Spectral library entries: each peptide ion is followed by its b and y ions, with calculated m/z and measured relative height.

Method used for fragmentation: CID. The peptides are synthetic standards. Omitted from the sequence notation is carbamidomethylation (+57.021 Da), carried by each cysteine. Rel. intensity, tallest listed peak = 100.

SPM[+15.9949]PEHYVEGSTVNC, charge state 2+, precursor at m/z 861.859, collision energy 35
293.0914, 37 <y2>
332.1275, 2 <b3>
392.1598, 36 <y3>
429.1802, 4 <b4>
429.6762, 2 <b7²⁺>
479.2104, 4 <b8²⁺>
493.2075, 12 <y4>
543.7317, 10 <b9²⁺>
558.2228, 2 <b5>
572.2424, 2 <b10²⁺>
580.2396, 10 <y5>
583.2507, 2 <y10²⁺>
615.7584, 6 <b11²⁺>
637.2610, 16 <y6>
666.2823, 7 <b12²⁺>
695.2817, 15 <b6>
696.2985, 15 <y12²⁺>
715.8165, 11 <b13²⁺>
766.3036, 47 <y7>
769.8162, 17 <y13²⁺>
772.8380, 75 <b14²⁺>
818.3425, 22 <y14²⁺>
957.4135, 47 <b8>
1028.4353, 16 <y9>
1086.4561, 53 <b9>
1143.4775, 42 <b10>
1165.4943, 9 <y10>
1230.5095, 33 <b11>
1331.5573, 64 <b12>
1391.5896, 32 <y12>
1430.6256, 100 <b13>
1538.6250, 2 <y13>
1544.6686, 2 <b14>

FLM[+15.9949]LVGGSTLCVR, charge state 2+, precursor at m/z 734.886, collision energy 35
261.1598, 2 <b2>
274.1874, 2 <y2>
408.1952, 9 <b3>
434.2180, 14 <y3>
521.2792, 14 <b4>
547.3021, 10 <y4>
604.8099, 11 <y11²⁺>
620.3477, 40 <b5>
648.3497, 8 <y5>
661.3520, 2 <y12²⁺>
677.3691, 13 <b6>
792.4033, 23 <y7>
821.4226, 4 <b8>
849.4247, 100 <y8>
922.4703, 6 <b9>
948.4931, 18 <y9>
1035.5543, 4 <b10>
1061.5771, 9 <y10>
1195.5850, 2 <b11>
1208.6125, 2 <y11>
1294.6534, 3 <b12>

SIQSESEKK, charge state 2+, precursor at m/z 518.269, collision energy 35
147.1128, 3 <y1>
201.1234, 35 <b2>
275.2078, 47 <y2>
329.1819, 15 <b3>
354.1821, 2 <y6²⁺>
404.2504, 6 <y3>
416.2140, 5 <b4>
418.2114, 71 <y7²⁺>
445.2167, 3 <b8²⁺>
474.7535, 15 <y8²⁺>
491.2824, 40 <y4>
545.2566, 6 <b5>
620.3250, 16 <y5>
632.2886, 2 <b6>
707.3570, 94 <y6>
761.3312, 13 <b7>
835.4156, 100 <y7>
889.4261, 6 <b8>

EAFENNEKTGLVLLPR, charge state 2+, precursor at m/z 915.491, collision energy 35
272.1717, 15 <y2>
385.2558, 33 <y3>
498.3398, 48 <y4>
532.2382, 7 <b9²⁺>
560.7489, 7 <b10²⁺>
591.2409, 4 <b5>
597.4083, 44 <y5>
617.2910, 7 <b11²⁺>
620.3746, 11 <y11²⁺>
666.8251, 7 <b12²⁺>
677.3961, 33 <y12²⁺>
705.2839, 11 <b6>
710.4923, 15 <y6>
723.3672, 11 <b13²⁺>
741.9174, 41 <y13²⁺>
767.5138, 81 <y7>
779.9092, 7 <b14²⁺>
815.4516, 56 <y14²⁺>
828.4356, 15 <b15²⁺>
834.3264, 15 <b7>
850.9702, 37 <y15²⁺>
868.5615, 100 <y8>
962.4214, 7 <b8>
996.6564, 74 <y9>
1063.4691, 11 <b9>
1120.4906, 4 <b10>
1125.6990, 26 <y10>
1233.5746, 15 <b11>
1239.7419, 30 <y11>
1332.6431, 19 <b12>
1353.7849, 26 <y12>
1445.7271, 22 <b13>
1482.8275, 7 <y13>
1558.8112, 37 <b14>
1655.8639, 4 <b15>

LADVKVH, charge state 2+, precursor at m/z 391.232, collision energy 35
156.0768, 9 <y1>
185.1284, 33 <b2>
241.6579, 3 <y4²⁺>
255.1452, 5 <y2>
299.1714, 40 <y5²⁺>
300.1554, 21 <b3>
313.6972, 4 <b6²⁺>
334.6899, 41 <y6²⁺>
383.2401, 17 <y3>
399.2238, 2 <b4>
482.3085, 20 <y4>
527.3188, 2 <b5>
597.3355, 100 <y5>
626.3872, 12 <b6>
668.3726, 17 <y6>

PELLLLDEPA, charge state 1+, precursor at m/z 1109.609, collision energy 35
340.1867, 4 <b3>
453.2708, 6 <b4>
544.2613, 9 <y5>
566.3548, 10 <b5>
657.3454, 8 <y6>
679.4389, 25 <b6>
770.4294, 2 <y7>
794.4658, 31 <b7>
923.5084, 100 <b8>
1012.5561, 1 <y9>
1020.5612, 6 <b9>

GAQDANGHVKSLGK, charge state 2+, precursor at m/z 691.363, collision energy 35
204.1343, 15 <y2>
257.1244, 6 <b3>
317.2183, 18 <y3>
372.1514, 15 <b4>
404.2504, 79 <y4>
425.6937, 6 <b9²⁺>
443.1885, 15 <b5>
489.7412, 3 <b10²⁺>
505.7907, 67 <y10²⁺>
532.3453, 58 <y5>
533.2573, 27 <b11²⁺>
557.2314, 6 <b6>
563.3042, 36 <y11²⁺>
589.7993, 30 <b12²⁺>
614.2529, 12 <b7>
618.3100, 76 <b13²⁺>
627.3335, 88 <y12²⁺>
631.4138, 39 <y6>
662.8521, 12 <y13²⁺>
751.3118, 39 <b8>
768.4727, 21 <y7>
825.4941, 55 <y8>
850.3802, 100 <b9>
939.5370, 61 <y9>
978.4752, 61 <b10>
1010.5742, 52 <y10>
1065.5072, 9 <b11>
1125.6011, 33 <y11>
1178.5913, 55 <b12>
1235.6127, 18 <b13>
1253.6597, 9 <y12>

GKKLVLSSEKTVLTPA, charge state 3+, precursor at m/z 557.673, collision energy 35
187.1077, 9 <y2>
288.1554, 2 <y3>
535.8320, 1 <b10²⁺>
635.8901, 2 <b12²⁺>
692.4321, 6 <b13²⁺>
743.4480, 100 <y14²⁺>

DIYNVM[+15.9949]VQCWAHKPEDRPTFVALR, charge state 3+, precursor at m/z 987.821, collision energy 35
480.2929, 47 <y8²⁺>
506.2245, 13 <b4>
537.8063, 33 <y9²⁺>
605.3770, 20 <y5>
650.8541, 80 <y11²⁺>
706.4246, 7 <y6>
714.9016, 60 <y12²⁺>
783.4310, 47 <y13²⁺>
803.4774, 27 <y7>
818.9495, 40 <y14²⁺>
851.3968, 13 <b7>
911.9892, 93 <y15²⁺>
944.4294, 13 <b15²⁺>
959.5785, 27 <y8>
979.4553, 20 <b8>
992.0045, 13 <y16²⁺>
1056.0338, 100 <y17²⁺>
1105.5680, 87 <y18²⁺>
1139.4860, 13 <b9>
1179.0857, 93 <y19²⁺>
1228.6199, 27 <y20²⁺>
1285.6414, 33 <y21²⁺>
1367.1731, 13 <y22²⁺>
1394.1727, 13 <b23²⁺>
1396.6024, 7 <b11>
1661.7563, 20 <b13>